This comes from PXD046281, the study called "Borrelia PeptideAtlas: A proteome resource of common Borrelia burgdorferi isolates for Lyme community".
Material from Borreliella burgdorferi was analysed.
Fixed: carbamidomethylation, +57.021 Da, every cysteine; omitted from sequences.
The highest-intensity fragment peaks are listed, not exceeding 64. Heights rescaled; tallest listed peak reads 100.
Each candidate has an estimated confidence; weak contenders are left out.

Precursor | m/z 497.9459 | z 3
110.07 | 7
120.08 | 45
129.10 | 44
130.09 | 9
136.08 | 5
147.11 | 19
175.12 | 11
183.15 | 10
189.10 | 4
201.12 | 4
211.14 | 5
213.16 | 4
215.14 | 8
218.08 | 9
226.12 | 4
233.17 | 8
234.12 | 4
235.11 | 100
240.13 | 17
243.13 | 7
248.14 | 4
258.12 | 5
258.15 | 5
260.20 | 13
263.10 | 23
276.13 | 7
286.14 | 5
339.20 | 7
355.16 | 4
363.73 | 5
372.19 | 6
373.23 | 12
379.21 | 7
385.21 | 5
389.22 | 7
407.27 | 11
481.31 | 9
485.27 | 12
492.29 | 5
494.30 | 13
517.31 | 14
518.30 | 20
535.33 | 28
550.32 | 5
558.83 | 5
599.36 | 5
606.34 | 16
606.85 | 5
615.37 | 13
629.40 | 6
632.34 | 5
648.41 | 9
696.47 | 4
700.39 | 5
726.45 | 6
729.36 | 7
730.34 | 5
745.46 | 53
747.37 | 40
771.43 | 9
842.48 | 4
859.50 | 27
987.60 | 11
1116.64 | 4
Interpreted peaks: 235.11 is a2, 745.46 is y6, 120.08 is immonium F, 129.10 is y1-H2O, 747.37 is b6, 535.33 is y4, 859.50 is y7, 263.10 is b2, 518.30 is y4-NH3, 147.11 is y1, 240.13 is int. EK-H2O, 517.31 is y4-H2O, 615.37 is y10^2, 260.20 is y2, 494.30 is y8^2, 373.23 is y6^2, 485.27 is int. IEKN, 987.60 is y8, 407.27 is y3, 183.15 is int. PI-CO, 130.09 is y1-NH3, 648.41 is y5, 215.14 is int. IE-CO, 389.22 is int. IQF, 276.13 is int. QF, 339.20 is int. PIQ, 729.36 is b6-H2O, 243.13 is int. IE, 372.19 is int. EKN, 211.14 is int. PI, 550.32 is y9-NH3^2, 606.85 is y10-NH3^2, 558.83 is y9^2, 599.36 is int. PIQFL, 258.15 is int. EK, 730.34 is b6-NH3, 248.14 is int. QF-CO, 1116.64 is y9, 842.48 is y7-NH3
Top hit: N(deam)FIEKNPIQFLK
Estimated confidence: 99%
PTMs: deamidation on N1
Formula: C71H110N16O19
Precursor mass error: +1.7 ppm
Intensity explained: 80%
Bonds covered: 10 of 11
Measured neutral mass: 1490.816 Da
Order taken from the database: N1-F2